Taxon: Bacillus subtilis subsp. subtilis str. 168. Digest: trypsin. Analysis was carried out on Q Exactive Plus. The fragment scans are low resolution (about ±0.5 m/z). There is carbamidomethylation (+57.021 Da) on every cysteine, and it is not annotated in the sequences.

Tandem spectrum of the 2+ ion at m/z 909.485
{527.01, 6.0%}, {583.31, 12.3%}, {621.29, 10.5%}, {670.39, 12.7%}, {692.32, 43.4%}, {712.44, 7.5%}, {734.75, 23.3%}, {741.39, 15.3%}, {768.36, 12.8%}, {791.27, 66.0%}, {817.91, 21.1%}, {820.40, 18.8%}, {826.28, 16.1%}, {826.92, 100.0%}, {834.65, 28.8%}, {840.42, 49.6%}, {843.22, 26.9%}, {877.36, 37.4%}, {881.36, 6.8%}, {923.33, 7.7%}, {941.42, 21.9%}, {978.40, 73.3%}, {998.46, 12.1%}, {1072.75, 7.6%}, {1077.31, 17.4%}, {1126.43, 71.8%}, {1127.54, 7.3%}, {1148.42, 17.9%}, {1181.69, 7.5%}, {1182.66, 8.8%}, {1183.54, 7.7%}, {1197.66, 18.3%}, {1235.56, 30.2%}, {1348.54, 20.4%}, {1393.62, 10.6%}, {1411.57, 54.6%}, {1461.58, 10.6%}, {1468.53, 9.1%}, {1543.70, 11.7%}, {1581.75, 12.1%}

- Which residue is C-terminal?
  F = phenylalanine.

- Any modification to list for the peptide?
  No, none to report.

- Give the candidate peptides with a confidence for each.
  #1 EQVILSAVTGQADVGLAF [99%]

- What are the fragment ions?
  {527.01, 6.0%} ?, {583.31, 12.3%} b_5, {621.29, 10.5%} y_6, {670.39, 12.7%} b_6, {692.32, 43.4%} y_7, {712.44, 7.5%} ?, {734.75, 23.3%} ?, {741.39, 15.3%} b_7, {768.36, 12.8%} ?, {791.27, 66.0%} ?, {817.91, 21.1%} ?, {820.40, 18.8%} y_8, {826.28, 16.1%} ?, {826.92, 100.0%} ?, {834.65, 28.8%} ?, {840.42, 49.6%} b_8, {843.22, 26.9%} ?, {877.36, 37.4%} y_9, {881.36, 6.8%} ?, {923.33, 7.7%} b_9-H2O, {941.42, 21.9%} b_9, {978.40, 73.3%} y_10, {998.46, 12.1%} b_10, {1072.75, 7.6%} ?, {1077.31, 17.4%} y_11, {1126.43, 71.8%} b_11, {1127.54, 7.3%} b_11 iso1, {1148.42, 17.9%} y_12, {1181.69, 7.5%} ?, {1182.66, 8.8%} ?, {1183.54, 7.7%} ?, {1197.66, 18.3%} b_12, {1235.56, 30.2%} y_13, {1348.54, 20.4%} y_14, {1393.62, 10.6%} b_14-H2O, {1411.57, 54.6%} b_14, {1461.58, 10.6%} y_15, {1468.53, 9.1%} b_15, {1543.70, 11.7%} y_16-NH3, {1581.75, 12.1%} b_16

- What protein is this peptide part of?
  Ribosome-associated protein quality control protein P2 (rqcP2, P71020), residues 42 to 59.